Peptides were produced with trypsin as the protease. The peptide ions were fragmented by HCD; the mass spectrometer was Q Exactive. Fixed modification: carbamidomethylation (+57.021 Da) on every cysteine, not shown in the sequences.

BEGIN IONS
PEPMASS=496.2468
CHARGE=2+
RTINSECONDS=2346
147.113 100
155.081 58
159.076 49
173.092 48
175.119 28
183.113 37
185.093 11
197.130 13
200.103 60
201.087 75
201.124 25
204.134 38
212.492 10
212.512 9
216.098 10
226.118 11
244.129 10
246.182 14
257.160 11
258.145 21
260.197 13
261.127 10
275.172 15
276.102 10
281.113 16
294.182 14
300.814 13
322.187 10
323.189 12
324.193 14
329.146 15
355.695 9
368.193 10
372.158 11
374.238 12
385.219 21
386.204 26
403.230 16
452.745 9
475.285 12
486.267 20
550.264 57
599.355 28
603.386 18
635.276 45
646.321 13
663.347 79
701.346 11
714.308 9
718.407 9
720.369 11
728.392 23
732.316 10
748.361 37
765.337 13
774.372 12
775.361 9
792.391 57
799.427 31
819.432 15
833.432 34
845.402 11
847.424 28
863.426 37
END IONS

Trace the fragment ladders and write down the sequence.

The precursor has m/z 496.2468 and charge 2+, which gives a neutral mass of 990.479 Da.

For the y series, read from the C-terminus and start from water plus a proton (19.018):
y1 147.113: +128.095 = K
y2 275.172: +128.059 = Q
y3 403.230: +128.058 = Q
y4 550.264: +147.034 = M(+15.99)
y5 663.347: +113.083 = L/I
y6 792.391: +129.044 = E
y7 863.426: +71.035 = A
Last y ion to MH+: 128.06 = a gap that fits Q, or A + G (order open)

Reading the b ions from the N-terminus, with a proton (1.007) as the start:
b? 200.103: +199.096 = a gap that fits A + Q (order open)
b? 329.146: +129.043 = E

Together the steps give (128.06 Da)AELM(ox)QQK, with each open stretch written as its mass. Mass does not tell L from I, so L stands for either.

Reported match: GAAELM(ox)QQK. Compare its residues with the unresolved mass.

- GA: calculated 128.059, observed 128.06
Peptide mass: 990.480 Da (calculated).

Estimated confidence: high, 99%
Annotation:
147.113 → y1
200.103 → b3
257.160 → y2-H2O
258.145 → y2-NH3
275.172 → y2
329.146 → b4
385.219 → y3-H2O
386.204 → y3-NH3
403.230 → y3
486.267 → y4-CH4SO
550.264 → y4
599.355 → y5-CH4SO
646.321 → y5-NH3
663.347 → y5
728.392 → y6-CH4SO
774.372 → y6-H2O
775.361 → y6-NH3
792.391 → y6
799.427 → y7-CH4SO
863.426 → y7